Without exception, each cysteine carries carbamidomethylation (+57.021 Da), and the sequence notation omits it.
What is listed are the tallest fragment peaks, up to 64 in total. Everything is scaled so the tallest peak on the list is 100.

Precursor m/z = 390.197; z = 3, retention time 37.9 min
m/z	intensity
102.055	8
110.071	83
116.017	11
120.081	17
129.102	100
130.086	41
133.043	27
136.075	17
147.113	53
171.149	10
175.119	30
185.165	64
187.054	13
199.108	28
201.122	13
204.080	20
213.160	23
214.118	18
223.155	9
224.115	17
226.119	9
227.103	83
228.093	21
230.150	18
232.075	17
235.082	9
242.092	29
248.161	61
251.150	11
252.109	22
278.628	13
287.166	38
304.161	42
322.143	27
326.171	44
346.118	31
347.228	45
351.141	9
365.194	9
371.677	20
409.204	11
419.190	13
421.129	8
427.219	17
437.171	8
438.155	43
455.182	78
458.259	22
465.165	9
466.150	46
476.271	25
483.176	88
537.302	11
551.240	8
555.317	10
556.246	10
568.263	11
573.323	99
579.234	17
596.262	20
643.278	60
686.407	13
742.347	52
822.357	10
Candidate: CANHLPEVTK - 0.99
Mods: only the fixed ones
Matched intensity: 69%
Cleavages seen: 8 of 9
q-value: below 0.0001
Protein: Drebrin-like protein (DPMN_098382, A0A9D4R6M6)
Protein positions: 20-29
Order not fixed by the main ion series: C1-A2
Labelled peaks: 147.113: y1, 248.161: y2, 347.228: y3, 476.271: y4, 573.323: y5, 287.166: y5++, 686.407: y6, 232.075: b2, 346.118: b3, 483.176: b4, 242.092: b4++, 596.262: b5, 822.357: b7, 129.102: y1-H2O, 130.086: y1-NH3, 230.150: y2-H2O, 458.259: y4-H2O, 555.317: y5-H2O, 465.165: b4-H2O, 466.150: b4-NH3, 579.234: b5-NH3, 133.043: a1, 204.080: a2, 455.182: a4, 568.263: a5, 199.108: internal-PE-CO, 201.122: internal-VT, 223.155: internal-HL-CO, 224.115: internal-NH-CO, 227.103: internal-PE, 251.150: internal-HL, 252.109: internal-NH, 326.171: internal-PEV, 365.194: internal-NHL, 427.219: internal-PEVT, 102.055: immonium E, 110.071: immonium H

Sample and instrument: The specimen is from Dreissena rostriformis bugensis. Sample details: material: digestive gland. Proteolytic enzyme: trypsin. What were the spectra measured on? Q Exactive HF-X.